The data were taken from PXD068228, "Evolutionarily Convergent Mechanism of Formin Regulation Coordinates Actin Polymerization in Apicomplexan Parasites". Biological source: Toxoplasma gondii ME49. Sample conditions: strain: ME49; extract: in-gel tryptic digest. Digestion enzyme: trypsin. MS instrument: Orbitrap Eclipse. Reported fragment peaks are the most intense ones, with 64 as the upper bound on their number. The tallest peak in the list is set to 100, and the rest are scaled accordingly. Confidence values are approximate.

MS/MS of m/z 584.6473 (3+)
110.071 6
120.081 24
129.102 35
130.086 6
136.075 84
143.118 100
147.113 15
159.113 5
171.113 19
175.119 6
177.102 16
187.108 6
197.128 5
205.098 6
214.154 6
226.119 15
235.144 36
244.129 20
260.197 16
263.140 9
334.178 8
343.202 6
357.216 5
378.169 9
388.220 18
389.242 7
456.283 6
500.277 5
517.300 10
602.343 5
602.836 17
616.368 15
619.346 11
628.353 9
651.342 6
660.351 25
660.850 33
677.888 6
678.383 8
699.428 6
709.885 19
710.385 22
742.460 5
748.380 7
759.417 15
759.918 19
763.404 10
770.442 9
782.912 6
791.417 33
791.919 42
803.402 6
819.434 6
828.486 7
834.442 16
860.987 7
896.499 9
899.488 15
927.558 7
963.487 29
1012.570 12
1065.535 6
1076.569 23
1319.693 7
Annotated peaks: 147.113 (y1) | 260.197 (y2) | 389.242 (y3) | 517.300 (y4) | 616.368 (y5) | 763.404 (y6) | 834.442 (y7) | 963.487 (y8) | 1076.569 (y9) | 602.836 (y10^2) | 1319.693 (y11) | 660.351 (y11^2) | 709.885 (y12^2) | 791.417 (y13^2) | 171.113 (b2) | 334.178 (b3) | 129.102 (y1-H2O) | 130.086 (y1-NH3) | 500.277 (y4-NH3) | 770.442 (y7-CH4SO) | 899.488 (y8-CH4SO) | 1012.570 (y9-CH4SO) | 628.353 (y11-CH4SO^2) | 651.342 (y11-H2O^2) | 677.888 (y12-CH4SO^2) | 759.417 (y13-CH4SO^2) | 143.118 (a2) | 235.144 (int. YV-CO) | 244.129 (int. DK) | 263.140 (int. YV) | 357.216 (int. DKL) | 378.169 (int. YVD) | 456.283 (int. VDKL) | 136.075 (immonium Y) | 660.850 (y11^2 13C) | 710.385 (y12^2 13C) | 759.918 (y13-CH4SO^2 13C) | 791.919 (y13^2 13C)
Top hit: GIYVDKLEAM[Oxidation]VQELK, almost certain, 99%
Modified residues: oxidation on M10
Monoisotopic mass: 1750.9175 Da
Error: +1.5 ppm
Matched intensity: 78%
Cleavages seen: 13 of 14
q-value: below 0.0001
Precursor neutral mass: 1750.920 Da
Order not shown by the fragments: G1-I2